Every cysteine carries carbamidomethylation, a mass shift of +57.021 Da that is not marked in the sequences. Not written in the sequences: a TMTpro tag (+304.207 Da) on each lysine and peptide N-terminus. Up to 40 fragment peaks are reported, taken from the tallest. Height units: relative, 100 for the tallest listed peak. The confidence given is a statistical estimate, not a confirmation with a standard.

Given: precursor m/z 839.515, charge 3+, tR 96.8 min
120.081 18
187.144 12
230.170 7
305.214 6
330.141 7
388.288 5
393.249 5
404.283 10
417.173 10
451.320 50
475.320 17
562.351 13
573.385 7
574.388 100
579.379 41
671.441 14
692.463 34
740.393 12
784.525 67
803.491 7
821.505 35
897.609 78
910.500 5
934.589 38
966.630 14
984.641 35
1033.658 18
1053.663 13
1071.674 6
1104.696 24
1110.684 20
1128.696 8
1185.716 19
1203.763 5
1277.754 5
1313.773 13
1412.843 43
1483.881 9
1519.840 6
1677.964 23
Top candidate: VAVPLLSSGGQVAVLELQK (high)
Intensity explained: 87%
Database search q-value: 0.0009
Order not shown by the fragments: none
Marked peaks: intact tag = 305.214; SGGQ internal = 330.141; b1 = 404.283; y1 = 451.320; b2 = 475.320; y2-NH3 = 562.351; b3 = 574.388; y2 = 579.379; b4 = 671.441; y3 = 692.463; b5 = 784.525; y4-H2O = 803.491; y4 = 821.505; b6 = 897.609; y5 = 934.589; b7-H2O = 966.630; b7 = 984.641; y6 = 1033.658; b8-H2O = 1053.663; b8 = 1071.674; y7 = 1104.696; b9-H2O = 1110.684; b9 = 1128.696; b10 = 1185.716; y8 = 1203.763; b11 = 1313.773; b12 = 1412.843; b13 = 1483.881

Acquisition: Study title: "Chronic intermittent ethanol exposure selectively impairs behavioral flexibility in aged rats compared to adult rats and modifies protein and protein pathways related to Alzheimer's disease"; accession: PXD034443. Material from Rattus norvegicus was analysed. Sample conditions: material: hippocampus; time: young adult (8 weeks old at start); tmt mix: ethanol gavage and water gavage rats; fraction: 17. The proteins were cleaved with trypsin. Spectra from Q Exactive HF.